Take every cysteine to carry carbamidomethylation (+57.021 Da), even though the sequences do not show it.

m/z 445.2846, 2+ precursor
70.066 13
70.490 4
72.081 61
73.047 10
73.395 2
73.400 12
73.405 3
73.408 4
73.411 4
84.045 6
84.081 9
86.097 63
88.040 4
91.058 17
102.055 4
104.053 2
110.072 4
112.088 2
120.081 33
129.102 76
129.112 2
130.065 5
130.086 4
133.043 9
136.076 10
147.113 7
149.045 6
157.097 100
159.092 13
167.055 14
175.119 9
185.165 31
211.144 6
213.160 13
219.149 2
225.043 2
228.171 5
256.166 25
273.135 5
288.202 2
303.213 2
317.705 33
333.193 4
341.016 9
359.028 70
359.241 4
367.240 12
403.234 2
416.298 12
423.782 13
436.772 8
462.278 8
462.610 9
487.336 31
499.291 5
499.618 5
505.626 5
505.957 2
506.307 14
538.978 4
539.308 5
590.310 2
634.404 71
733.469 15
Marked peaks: {"175.119": "y1 +R", "303.213": "y2 +K", "487.336": "y4 +LA", "634.404": "y5 +F", "317.705": "y5^2", "256.166": "b2 +[Carbamyl]-VL", "403.234": "b3 +F", "228.171": "a2", "436.772": "parent-17^2", "72.081": "immonium V", "84.081": "immonium K-17", "86.097": "immonium L/I", "112.088": "immonium R-17", "120.081": "immonium F", "129.112": "immonium R"}
Top candidate: [Carbamyl]-VLFLAKR
ID confidence: moderate, 70%
Runners-up: something unlisted [very low, 30%]
Precursor neutral mass: 888.555 Da

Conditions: Derived from Nematostella vectensis. The proteins had been digested by trypsin. Tandem mass spectra were obtained on Q Exactive by means of HCD fragmentation.